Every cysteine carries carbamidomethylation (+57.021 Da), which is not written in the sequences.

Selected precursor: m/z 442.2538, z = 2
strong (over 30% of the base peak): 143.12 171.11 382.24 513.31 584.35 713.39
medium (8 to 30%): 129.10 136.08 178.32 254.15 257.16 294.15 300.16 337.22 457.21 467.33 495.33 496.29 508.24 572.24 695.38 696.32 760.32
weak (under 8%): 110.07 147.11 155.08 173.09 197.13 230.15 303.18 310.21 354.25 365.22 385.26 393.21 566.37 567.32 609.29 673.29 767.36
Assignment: AVEAPLRQ
Assignment confidence: 0.95
Modified residues: none
Formula: C38H66N12O12
Calculated monoisotopic mass: 882.4923 Da
Mass error: +0.8 ppm
Intensity explained: 58%
Bond coverage: 4 of 7
Precursor neutral mass: 882.493 Da
Specificity: one end was not made by the enzyme
Stretches of unproven order: A1-V2, P5-L6, R7-Q8
Explained peaks:
  143.12 a2
  171.11 b2
  257.16 y4²⁺
  300.16 b3
  303.18 y2
  496.29 y4-NH3
  513.31 y4
  567.32 y5-NH3
  584.35 y5
  695.38 y6-H2O
  713.39 y6

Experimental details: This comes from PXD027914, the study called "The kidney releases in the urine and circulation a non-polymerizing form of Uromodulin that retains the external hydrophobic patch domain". Recorded for this sample: organism: Homo sapiens; method: Orbitrap Fusion Lumos, trypsin digest, EThcD. Protease for the digest: trypsin. Method used for fragmentation: HCD.